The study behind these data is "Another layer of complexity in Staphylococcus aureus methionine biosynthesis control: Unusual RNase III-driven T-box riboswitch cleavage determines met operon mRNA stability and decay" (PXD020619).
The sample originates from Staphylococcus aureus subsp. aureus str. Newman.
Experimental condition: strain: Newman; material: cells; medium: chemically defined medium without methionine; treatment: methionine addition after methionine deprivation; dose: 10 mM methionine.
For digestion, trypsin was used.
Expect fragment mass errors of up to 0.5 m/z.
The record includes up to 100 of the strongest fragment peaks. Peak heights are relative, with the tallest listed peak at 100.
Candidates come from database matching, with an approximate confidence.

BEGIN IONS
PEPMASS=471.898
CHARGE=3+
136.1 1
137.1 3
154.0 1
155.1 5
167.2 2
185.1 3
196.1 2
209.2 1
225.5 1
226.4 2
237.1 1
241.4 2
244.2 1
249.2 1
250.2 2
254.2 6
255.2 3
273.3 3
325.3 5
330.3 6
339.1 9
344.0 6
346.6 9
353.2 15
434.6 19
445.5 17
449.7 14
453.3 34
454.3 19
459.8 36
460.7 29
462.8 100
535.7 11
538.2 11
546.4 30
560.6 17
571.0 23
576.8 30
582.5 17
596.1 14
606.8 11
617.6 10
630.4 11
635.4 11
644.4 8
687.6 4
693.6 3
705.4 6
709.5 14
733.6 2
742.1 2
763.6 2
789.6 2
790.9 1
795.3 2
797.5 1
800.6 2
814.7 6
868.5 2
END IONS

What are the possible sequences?
GSGHGTAHYPFFK[+8.0142]
Assignment confidence: near certain
Other contenders: none

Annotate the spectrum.
  137.1 y1-H2O+
  155.1 y1+
  339.1 b4+
  353.2 b8++
  434.6 b9++
  453.3 y12+++
  538.2 y9++
  546.4 y4+
  606.8 y10++
  630.4 b12++
  635.4 y11++
  705.4 b8+
  709.5 y5+
  868.5 b9+

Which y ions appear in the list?
y1, y4, y5, y9, y10, y11 and y12.